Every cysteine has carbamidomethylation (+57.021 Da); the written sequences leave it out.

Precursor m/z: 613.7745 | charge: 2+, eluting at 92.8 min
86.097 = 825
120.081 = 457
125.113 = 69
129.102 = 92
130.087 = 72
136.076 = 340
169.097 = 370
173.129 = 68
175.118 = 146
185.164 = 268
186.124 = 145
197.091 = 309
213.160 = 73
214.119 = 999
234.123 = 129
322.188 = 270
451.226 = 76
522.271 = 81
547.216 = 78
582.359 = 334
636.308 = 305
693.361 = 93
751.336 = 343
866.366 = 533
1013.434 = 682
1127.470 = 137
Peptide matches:
* VNFDDNAEFR, probability 99%
Mods: none
Mass error: -1.6 ppm
Intensity explained: 61%
Bonds covered: 9 of 9
Annotated peaks: 120.081: imm. F; 175.118: y1; 186.124: a2; 197.091: b2-NH3; 214.119: b2; 322.188: y2; 451.226: y3; 522.271: y4; 636.308: y5; 751.336: y6; 866.366: y7; 1013.434: y8; 1127.470: y9

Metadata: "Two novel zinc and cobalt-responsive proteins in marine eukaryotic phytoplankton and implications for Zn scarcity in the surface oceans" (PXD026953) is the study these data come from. Sample conditions: organism: Thalassiosira pseudonana; strain: CCMP1335; material: whole cells; treatment: zinc added (no cobalt); time: log phase; medium: EDTA-buffered trace metal seawater medium. The proteins were cleaved with trypsin. Data acquired on Q Exactive.